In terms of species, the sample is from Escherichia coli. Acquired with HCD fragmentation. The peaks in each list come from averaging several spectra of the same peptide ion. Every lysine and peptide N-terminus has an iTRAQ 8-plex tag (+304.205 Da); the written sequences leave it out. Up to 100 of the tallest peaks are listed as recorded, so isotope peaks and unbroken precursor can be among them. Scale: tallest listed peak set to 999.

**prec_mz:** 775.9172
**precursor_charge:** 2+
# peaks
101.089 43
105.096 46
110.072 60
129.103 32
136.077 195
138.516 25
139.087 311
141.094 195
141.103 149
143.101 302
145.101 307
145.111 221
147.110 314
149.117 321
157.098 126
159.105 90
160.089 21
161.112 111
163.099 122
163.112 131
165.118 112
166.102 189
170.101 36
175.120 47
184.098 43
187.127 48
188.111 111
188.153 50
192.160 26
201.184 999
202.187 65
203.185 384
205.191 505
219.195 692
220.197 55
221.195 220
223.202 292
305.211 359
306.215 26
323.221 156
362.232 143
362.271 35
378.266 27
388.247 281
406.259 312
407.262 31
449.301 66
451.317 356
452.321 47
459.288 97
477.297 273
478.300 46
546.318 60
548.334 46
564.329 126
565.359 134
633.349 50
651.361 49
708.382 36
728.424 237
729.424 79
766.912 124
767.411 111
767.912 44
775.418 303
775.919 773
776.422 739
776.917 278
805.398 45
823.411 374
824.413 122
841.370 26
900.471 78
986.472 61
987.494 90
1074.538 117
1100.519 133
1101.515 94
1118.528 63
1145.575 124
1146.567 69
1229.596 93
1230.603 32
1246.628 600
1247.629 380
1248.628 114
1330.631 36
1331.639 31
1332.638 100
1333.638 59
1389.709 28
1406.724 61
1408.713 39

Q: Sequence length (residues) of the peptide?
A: Peptide length = 9 residues.

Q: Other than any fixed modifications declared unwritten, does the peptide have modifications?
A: No reportable modification.

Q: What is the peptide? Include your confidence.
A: TASSGDYNK
Conf.: confident

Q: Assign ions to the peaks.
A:
775.919 prec²⁺
776.422 prec²⁺ M+1
823.411 b6
305.211 cleaved tag
451.317 y1
406.259 b1
776.917 prec²⁺ M+2
477.297 b2
728.424 y3
136.077 immonium Y
565.359 y2
1100.519 b8
564.329 b3
1145.575 y8
766.912 prec-H2O²⁺
824.413 b6 M+1
1074.538 y7
767.411 prec-H2O²⁺ M+1
459.288 b2-H2O
1101.515 b8 M+1
987.494 y6
729.424 y3 M+1
900.471 y5
1146.567 y8 M+1
449.301 a2
986.472 b7
546.318 b3-H2O
633.349 b4-H2O
651.361 b4
452.321 y1 M+1
478.300 b2 M+1
548.334 y2-NH3
805.398 b6-H2O
767.912 prec-H2O²⁺ M+2
708.382 b5
407.262 b1 M+1
378.266 a1
306.215 cleaved tag M+1

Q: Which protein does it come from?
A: Outer membrane protein X (ompX, P0A917), residues 74 to 82.

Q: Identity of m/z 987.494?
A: Peak at m/z 987.494, assigned y6: the last 6 residues (SGDYNK), charge 1+.

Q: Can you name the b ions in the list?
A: b1, b2, b3, b4, b5, b6, b7 and b8.